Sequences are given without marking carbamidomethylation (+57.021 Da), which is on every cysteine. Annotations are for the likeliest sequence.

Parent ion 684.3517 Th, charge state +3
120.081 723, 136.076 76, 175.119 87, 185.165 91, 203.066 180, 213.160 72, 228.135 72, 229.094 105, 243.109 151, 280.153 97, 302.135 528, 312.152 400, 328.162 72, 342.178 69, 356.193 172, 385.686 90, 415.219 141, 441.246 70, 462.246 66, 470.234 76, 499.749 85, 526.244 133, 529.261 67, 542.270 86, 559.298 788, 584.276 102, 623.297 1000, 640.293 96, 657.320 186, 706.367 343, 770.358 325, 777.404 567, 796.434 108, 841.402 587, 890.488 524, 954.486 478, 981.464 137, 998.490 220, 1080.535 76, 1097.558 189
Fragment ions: 175.12 y1 +R, 526.24 y4 +GM[Oxidation]F, 623.30 y5 +P, 312.15 y5^2+, 770.36 y6 +F, 385.69 y6^2+, 841.40 y7 +A, 954.49 y8 +L, 203.07 b2 +SD, 302.14 b3 +V, 415.22 b4 +I, 529.26 b5 +N, 657.32 b6 +Q, 998.49 b9 +INN, 1097.56 b10 +V, 462.25 y4-64, 559.30 y5-64, 280.15 y5-64^2+, 706.37 y6-64, 777.40 y7-64, 890.49 y8-64, 640.29 b6-17, 981.46 b9-17, 1080.54 b10-17, 185.17 int VI-28, 213.16 int VI, 228.14 int IN, 229.09 int NN, 243.11 int NQ, 328.16 int NNV, 342.18 int INN, 356.19 int INQ, 441.25 int INNV, 470.23 int NQIN, 120.08 immonium F
Match: SDVINQINNVLAFPGM[Oxidation]FR [secure]
Modified residues: oxidation on M16
Chemical formula: C91H143N25O27S
Mass error: +1.3 ppm
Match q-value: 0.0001
Protein match: NAD-dependent malic enzyme (GQ588_06390, A0A857DG73)
Protein positions: 316-333
Protein's organism: Dehalobacter restrictus
Precursor neutral mass: 2050.033 Da
Order not shown by the fragments: S1-D2, I7-N9, G15-F17

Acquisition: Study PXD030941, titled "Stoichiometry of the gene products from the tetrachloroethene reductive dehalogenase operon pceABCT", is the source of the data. The sample comes from Dehalobacter restrictus. The protease used was trypsin. Mass spectrometer Orbitrap Exploris 480, fragmentation HCD.